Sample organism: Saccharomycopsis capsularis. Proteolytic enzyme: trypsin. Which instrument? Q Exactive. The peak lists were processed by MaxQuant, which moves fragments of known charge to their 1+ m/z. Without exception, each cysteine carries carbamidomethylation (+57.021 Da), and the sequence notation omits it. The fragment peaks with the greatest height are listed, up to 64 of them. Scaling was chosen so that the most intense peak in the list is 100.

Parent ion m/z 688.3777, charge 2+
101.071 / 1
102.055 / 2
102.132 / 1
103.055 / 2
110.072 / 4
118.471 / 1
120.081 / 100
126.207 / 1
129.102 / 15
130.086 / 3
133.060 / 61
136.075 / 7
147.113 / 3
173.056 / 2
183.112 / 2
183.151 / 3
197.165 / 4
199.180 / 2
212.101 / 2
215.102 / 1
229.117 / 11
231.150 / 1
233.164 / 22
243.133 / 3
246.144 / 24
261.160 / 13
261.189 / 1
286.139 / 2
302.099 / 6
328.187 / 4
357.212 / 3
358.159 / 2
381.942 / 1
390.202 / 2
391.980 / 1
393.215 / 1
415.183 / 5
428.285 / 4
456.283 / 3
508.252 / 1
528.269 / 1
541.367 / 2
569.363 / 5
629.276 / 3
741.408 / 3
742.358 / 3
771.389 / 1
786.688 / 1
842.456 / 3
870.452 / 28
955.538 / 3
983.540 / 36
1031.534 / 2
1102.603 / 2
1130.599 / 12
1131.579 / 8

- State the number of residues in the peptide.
  12 residues in total.

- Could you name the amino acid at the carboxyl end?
  Asparagine, i.e. N.

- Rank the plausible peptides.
  KLDVIGDEIFIN - near certain

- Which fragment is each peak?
  Imm-F 120.081 | y1 133.060 | b9 983.540 | b8 870.452 | y2 246.144 | internal IF-CO 233.164 | internal IF 261.160 | b10 1130.599 | y2-NH3 229.117 | internal GDE 302.099 | b5 569.363 | internal IGDE 415.183 | a4 428.285 | internal LDV 328.187 | a8 842.456 | b7 741.408 | a9 955.538 | b4 456.283 | b3 357.212 | internal EI 243.133 | internal IGD 286.139 | internal GD 173.056 | internal DEI 358.159 | a5 541.367 | Imm-E 102.055 | internal EIF 390.202 | internal DV 215.102 | y3 393.215

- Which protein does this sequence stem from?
  Fructose-1,6-bisphosphatase (DASC09_026100, A0AAV5QLR1, Saccharomycopsis crataegensis), residues 82 to 93.

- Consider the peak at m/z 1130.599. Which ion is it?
  The ion b10 gives the peak at m/z 1130.599; it corresponds to the first 10 residues (KLDVIGDEIF), charge 1+.